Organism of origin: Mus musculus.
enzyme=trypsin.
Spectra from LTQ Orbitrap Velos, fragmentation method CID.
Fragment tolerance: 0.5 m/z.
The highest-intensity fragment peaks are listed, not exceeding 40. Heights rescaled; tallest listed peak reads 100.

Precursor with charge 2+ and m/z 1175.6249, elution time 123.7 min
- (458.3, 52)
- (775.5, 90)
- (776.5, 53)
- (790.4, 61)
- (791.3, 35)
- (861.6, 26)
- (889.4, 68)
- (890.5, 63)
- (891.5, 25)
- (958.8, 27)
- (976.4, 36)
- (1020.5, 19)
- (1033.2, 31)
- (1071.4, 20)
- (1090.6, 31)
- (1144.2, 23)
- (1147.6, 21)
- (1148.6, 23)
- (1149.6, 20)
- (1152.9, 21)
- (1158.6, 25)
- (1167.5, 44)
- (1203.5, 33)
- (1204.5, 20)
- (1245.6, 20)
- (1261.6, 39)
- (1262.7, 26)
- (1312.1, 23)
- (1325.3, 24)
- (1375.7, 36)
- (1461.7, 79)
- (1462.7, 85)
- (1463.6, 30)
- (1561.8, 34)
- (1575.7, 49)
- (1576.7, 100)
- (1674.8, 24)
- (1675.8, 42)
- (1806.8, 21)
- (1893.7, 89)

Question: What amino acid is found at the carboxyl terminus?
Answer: Arginine, symbol R.

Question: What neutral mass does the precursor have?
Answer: From (m/z − 1.00728) × 2 we get 2349.235 Da.

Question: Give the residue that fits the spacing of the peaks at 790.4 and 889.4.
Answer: Gap 99.0: valine (V), residue mass 99.1.

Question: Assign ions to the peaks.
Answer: 458.3 [b2]; 775.5 [y6]; 776.5 [y6 M+1]; 790.4 [b5]; 791.3 [b5 M+1]; 889.4 [b6]; 890.5 [y7]; 891.5 [y7 M+1]; 976.4 [b7]; 1071.4 [b8-18]; 1147.6 [y9]; 1167.5 [precursor-17^2]; 1203.5 [b9]; 1204.5 [b9 M+1]; 1261.6 [y10]; 1262.7 [y10 M+1]; 1461.7 [y12]; 1462.7 [y12 M+1]; 1575.7 [b12]; 1674.8 [y14]

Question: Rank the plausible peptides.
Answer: [+229.1629]-LDSMNVSLNQEDLNLLFR (0.99)